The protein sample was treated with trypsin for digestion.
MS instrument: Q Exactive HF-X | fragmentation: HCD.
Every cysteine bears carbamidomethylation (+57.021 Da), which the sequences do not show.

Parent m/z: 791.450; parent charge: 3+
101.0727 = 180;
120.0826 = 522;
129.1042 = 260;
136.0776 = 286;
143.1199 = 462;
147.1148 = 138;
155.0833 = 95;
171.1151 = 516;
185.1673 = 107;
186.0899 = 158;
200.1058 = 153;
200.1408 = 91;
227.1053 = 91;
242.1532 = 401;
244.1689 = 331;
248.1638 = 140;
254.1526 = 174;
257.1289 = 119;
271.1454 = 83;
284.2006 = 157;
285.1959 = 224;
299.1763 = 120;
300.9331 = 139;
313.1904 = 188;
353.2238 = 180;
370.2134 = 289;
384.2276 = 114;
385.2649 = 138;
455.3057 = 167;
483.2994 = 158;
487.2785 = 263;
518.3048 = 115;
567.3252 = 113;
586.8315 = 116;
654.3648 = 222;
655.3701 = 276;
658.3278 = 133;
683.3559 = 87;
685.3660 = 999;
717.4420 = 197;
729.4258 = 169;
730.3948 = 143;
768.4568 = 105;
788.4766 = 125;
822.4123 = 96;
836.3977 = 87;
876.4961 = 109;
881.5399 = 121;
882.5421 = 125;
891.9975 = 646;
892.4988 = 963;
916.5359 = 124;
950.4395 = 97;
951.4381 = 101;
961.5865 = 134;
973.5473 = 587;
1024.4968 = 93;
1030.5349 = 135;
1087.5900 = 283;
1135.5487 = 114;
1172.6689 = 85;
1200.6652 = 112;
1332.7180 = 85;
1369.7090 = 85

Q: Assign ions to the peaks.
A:
147.1148	y1
244.1689	y2
729.4258	y7
876.4961	y8
973.5473	y9
487.2785	y9^2+
1087.5900	y10
1200.6652	y11
200.1408	b2
717.4420	b6
788.4766	b7
916.5359	b8
1172.6689	b10
586.8315	b10^2+
129.1042	y1-18
313.1904	y6-17^2+
370.2134	int. QQL
518.3048	int. YQLL
101.0727	imm Q
120.0826	imm F
136.0776	imm Y

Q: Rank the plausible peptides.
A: AKYQLLAQQQLNPFSVDALPK
Certainty: 0.99
Alternatives: none